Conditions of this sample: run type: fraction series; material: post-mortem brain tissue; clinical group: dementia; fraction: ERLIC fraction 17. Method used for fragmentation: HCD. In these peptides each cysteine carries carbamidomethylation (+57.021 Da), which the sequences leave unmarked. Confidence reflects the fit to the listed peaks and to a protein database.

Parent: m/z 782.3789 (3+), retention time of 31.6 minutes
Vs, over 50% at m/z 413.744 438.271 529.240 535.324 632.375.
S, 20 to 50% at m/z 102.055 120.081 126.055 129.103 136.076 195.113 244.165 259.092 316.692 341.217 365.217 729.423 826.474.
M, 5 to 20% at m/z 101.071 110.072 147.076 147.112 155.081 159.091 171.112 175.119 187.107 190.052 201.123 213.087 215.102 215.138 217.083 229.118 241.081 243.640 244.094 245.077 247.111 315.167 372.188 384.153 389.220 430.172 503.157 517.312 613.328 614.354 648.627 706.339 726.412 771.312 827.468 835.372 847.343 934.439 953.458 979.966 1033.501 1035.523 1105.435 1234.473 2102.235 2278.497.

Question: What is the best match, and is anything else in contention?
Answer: VDLGSMDEEEEIATPPPPPPPK (prob. 0.99)

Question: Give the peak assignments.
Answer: 102.055 -> imm(E) | 129.103 -> y1-H2O | 147.112 -> y1 | 171.112 -> y3 2+ | 187.107 -> a2 | 195.113 -> PP internal | 201.123 -> DL-CO internal | 215.102 -> b2 | 217.083 -> DE-CO internal | 229.118 -> DL internal | 241.081 -> EE-H2O internal | 244.165 -> y2 | 245.077 -> DE internal | 259.092 -> EE internal | 316.692 -> y6 2+ | 341.217 -> y3 | 365.217 -> y7 2+ | 389.220 -> PPPP internal | 413.744 -> y8 2+ | 438.271 -> y4 | 503.157 -> DEEE internal | 535.324 -> y5 | 632.375 -> y6 | 729.423 -> y7 | 826.474 -> y8 | 847.343 -> b8 | 1105.435 -> b10 | 1234.473 -> b11

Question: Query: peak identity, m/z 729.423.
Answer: It is y7 at m/z 729.423: the last 7 residues (PPPPPPK), charge 1+.